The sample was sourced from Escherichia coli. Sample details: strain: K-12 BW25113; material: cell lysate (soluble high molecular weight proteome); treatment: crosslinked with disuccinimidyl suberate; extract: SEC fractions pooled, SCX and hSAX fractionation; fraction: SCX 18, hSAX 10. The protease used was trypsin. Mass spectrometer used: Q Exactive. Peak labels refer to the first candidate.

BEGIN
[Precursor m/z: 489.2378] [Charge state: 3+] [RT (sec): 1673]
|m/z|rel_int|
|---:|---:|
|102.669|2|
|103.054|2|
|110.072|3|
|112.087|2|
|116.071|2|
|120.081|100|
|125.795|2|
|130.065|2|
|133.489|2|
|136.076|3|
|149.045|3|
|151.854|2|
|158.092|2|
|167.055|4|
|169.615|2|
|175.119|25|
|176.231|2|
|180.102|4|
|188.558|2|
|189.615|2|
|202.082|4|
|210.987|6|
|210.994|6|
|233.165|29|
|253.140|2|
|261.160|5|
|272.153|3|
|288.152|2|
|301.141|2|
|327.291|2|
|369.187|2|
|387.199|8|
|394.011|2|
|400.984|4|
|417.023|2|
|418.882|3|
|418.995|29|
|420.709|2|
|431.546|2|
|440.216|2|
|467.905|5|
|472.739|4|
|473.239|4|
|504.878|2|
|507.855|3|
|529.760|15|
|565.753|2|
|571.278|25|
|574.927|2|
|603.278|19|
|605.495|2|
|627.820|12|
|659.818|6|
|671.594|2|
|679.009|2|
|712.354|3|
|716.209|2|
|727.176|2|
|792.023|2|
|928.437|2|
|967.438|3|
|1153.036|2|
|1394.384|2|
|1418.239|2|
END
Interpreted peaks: imm R-NH3 (112.087) | imm F (120.081) | y1-NH3 (158.092) | y1 (175.119) | int. NS (202.082) | a2 (233.165) | b2 (261.160) | y4++ (272.153) | y3-H2O (369.187) | y3 (387.199) | y6-NH3++ (420.709) | y10+++ (440.216) | p-CH4SO+++ (467.905) | y7++ (472.739) | y7++ iso1 (473.239) | y8++ (529.760) | y9-CH4SO++ (571.278) | y9++ (603.278) | y10-CH4SO++ (627.820) | y10++ (659.818) | y5-NH3 (712.354)
Rank 1: FLM[Oxidation]NSQWRPDR
Match confidence: very high
Modified residues: oxidation on M3; Elemental formula: C64H96N20O18S; Calculated monoisotopic mass: 1464.6932 Da; Matched intensity: 68%; From protein: Protoporphyrinogen IX dehydrogenase [quinone] (hemG, P0ACB6); Position in protein: 108-118; Taxon: Escherichia coli; Measured neutral mass: 1464.692 Da